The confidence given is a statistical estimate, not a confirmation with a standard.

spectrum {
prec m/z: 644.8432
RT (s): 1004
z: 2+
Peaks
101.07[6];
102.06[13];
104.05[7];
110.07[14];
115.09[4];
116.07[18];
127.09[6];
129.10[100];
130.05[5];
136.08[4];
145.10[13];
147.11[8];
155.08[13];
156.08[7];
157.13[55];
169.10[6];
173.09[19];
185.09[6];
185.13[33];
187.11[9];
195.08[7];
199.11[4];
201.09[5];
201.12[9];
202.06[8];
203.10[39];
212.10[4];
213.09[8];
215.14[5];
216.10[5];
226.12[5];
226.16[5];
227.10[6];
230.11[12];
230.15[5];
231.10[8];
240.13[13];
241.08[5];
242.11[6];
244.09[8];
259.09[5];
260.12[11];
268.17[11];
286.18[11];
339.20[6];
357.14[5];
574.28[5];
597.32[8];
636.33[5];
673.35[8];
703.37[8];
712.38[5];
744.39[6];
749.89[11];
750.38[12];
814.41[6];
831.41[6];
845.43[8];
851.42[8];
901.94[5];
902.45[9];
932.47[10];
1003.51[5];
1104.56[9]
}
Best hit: AITATQKTVDGPS
Confidence in the match: very strong
Elemental formula: C54H93N15O21 | Error: +3.7 ppm | Bonds covered: 7 of 12 | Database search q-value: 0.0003
Interpreted peaks: 101.07 imm. Q | 157.13 a_2 | 185.09 y_2-H2O | 185.13 b_2 | 203.10 y_2 | 242.11 y_3-H2O | 260.12 y_3 | 268.17 b_3-H2O | 286.18 b_3 | 339.20 b_4-H2O | 357.14 y_4-H2O | 636.33 precursor-NH3++ | 703.37 y_7 | 831.41 y_8 | 932.47 y_9 | 1003.51 y_10 | 1104.56 y_11

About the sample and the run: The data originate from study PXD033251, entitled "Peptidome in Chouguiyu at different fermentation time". Taxonomy: Siniperca chuatsi. The sample: material: fermented fish (Chouguiyu); treatment: spontaneous fermentation; time: 8 days fermentation; extract: peptide extract (0.01 M HCl, ethanol deproteinised). Was there a digestion step? No, the peptides were measured without protease treatment. MS2 spectra: HCD, acquired on Q Exactive HF.